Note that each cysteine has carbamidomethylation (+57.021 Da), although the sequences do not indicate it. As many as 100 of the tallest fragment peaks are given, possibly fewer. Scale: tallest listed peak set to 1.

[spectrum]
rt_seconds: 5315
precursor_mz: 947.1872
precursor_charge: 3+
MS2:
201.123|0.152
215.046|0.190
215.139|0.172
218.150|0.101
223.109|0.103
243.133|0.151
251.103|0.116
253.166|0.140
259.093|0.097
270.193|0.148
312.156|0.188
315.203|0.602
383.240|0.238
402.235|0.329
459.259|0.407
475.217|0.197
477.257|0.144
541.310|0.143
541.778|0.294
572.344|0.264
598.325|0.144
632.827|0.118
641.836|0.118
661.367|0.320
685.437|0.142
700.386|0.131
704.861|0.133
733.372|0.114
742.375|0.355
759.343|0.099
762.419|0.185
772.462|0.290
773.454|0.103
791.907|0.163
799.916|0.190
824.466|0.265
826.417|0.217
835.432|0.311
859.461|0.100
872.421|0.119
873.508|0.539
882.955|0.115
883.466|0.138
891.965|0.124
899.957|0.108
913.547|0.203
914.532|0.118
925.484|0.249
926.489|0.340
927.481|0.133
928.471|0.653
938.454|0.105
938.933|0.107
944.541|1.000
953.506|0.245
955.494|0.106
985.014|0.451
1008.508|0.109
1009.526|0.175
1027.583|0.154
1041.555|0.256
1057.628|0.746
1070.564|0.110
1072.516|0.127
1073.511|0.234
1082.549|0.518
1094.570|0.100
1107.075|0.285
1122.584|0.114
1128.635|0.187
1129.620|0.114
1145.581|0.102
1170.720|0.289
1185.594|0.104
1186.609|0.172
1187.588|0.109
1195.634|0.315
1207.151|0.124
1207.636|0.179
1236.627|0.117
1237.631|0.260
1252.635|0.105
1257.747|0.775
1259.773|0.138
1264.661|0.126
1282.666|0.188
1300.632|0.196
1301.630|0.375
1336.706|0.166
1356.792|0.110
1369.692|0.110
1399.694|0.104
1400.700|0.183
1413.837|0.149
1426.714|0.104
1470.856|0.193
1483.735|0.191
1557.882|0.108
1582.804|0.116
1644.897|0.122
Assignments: y2 at 218.150, y3 at 315.203, y4 at 402.235, y5 at 459.259, y6 at 572.344, y8 at 772.462, y9 at 873.508, y10 at 944.541, y11 at 1057.628, y12 at 1170.720, y13 at 1257.747, y15 at 1413.837, y16 at 1470.856, y17 at 1557.882, y18 at 1644.897, b2 at 270.193, b5 at 541.310, b8 at 824.466, b9 at 953.506, b9(2+) at 477.257, b10 at 1082.549, b10(2+) at 541.778, b11 at 1195.634, b11(2+) at 598.325, b12 at 1282.666, b12(2+) at 641.836, b13 at 1369.692, b14 at 1426.714, b15 at 1483.735, b15(2+) at 742.375, b16 at 1582.804, b16(2+) at 791.907, b17(2+) at 835.432, b18(2+) at 891.965, y2-NH3 at 201.123, b2-NH3 at 253.166, b12-H2O at 1264.661, b12-H2O(2+) at 632.827, b14-H2O(2+) at 704.861, b15-H2O(2+) at 733.372, b17-H2O(2+) at 826.417, b18-H2O(2+) at 882.955, b18-NH3(2+) at 883.466, EE internal at 259.093
First choice: LRPSSPSVEELSSGGVSLLATSLLGSPAK 99%
Elemental formula: C123H211N33O43 | Error: +2.1 ppm | Share of listed intensity explained: 53% | Cleavages seen: 21 of 28 | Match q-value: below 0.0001 | Protein's organism: Ectocarpus siliculosus | Precursor neutral mass: 2838.540 Da | Residues whose order the peaks leave open: L1-R2, P3-S5, P6-V8, S22-L23, A28-K29
Probably co-isolated: ELSYVDLM[Oxidation]YTPFLER (2+), giving b2 at 243.133, y5 at 661.367, y6 at 762.419, y7 at 925.484, y8 at 1072.516, y9 at 1185.594, y10 at 1300.632, y11 at 1399.694

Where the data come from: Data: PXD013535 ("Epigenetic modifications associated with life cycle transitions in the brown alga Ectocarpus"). Sample: Ectocarpus siliculosus. Conditions of this sample: strain: Ec32; material: histones from isolated nuclei; extract: acid-extracted histones, SDS-PAGE gel band, protease digest. The peptides result from digestion with trypsin. Fragmentation by HCD; spectra measured on Q Exactive HF-X.